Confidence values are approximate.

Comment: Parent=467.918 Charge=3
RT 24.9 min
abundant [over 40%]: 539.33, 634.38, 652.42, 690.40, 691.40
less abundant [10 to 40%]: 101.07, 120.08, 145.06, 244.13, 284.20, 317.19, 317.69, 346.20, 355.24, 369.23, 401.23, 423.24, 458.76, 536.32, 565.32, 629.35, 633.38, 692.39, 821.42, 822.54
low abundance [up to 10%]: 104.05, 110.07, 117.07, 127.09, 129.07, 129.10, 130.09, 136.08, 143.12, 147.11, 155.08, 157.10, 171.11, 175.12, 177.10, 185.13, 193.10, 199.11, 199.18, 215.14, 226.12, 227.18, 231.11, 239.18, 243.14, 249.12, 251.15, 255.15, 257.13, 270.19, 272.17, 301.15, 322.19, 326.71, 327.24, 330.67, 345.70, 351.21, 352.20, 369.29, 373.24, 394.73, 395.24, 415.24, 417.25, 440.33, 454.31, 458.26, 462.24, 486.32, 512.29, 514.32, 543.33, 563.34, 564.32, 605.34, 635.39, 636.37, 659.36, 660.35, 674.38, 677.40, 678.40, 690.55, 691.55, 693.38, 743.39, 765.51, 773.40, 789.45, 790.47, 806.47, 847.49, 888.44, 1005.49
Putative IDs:
1) RLMLDNFDHIK, probability 90%
Modifications: none | Formula: C62H100N18O17S | Calculated monoisotopic mass: 1400.7235 Da | Backbone bonds with an ion: 8 of 10 | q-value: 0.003 | Protein: Aminodeoxyfutalosine synthase (mqnE, A0A1M6J679) | Position in protein: 284-294 | Precursor neutral mass: 1400.732 Da | Peptide ends: one end was not made by the enzyme | Residues whose order the peaks leave open: R1-L2, H9-I10
Annotation:
147.11: y1
512.29: y4
659.36: y5
773.40: y6
888.44: y7
270.19: b2
401.23: b3
514.32: b4
629.35: b5
743.39: b6
1005.49: b8
129.10: y1-H2O
130.09: y1-NH3
127.09: b2-NH3++
373.24: a3
462.24: precursor-NH3+++
104.05: immonium M
110.07: immonium H
120.08: immonium F

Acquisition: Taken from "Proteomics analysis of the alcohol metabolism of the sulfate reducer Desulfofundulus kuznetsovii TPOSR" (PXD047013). Origin (species): Desulfofundulus sp. TPOSR. Sample details: strain: TPOSR (DSM 110707); genome: GCF_011393055.1; material: cells; treatment: methanol (20 mM) as electron donor; time: mid-exponential phase. Digest: trypsin. The spectra come from Orbitrap Exploris 480, and fragmentation was by HCD.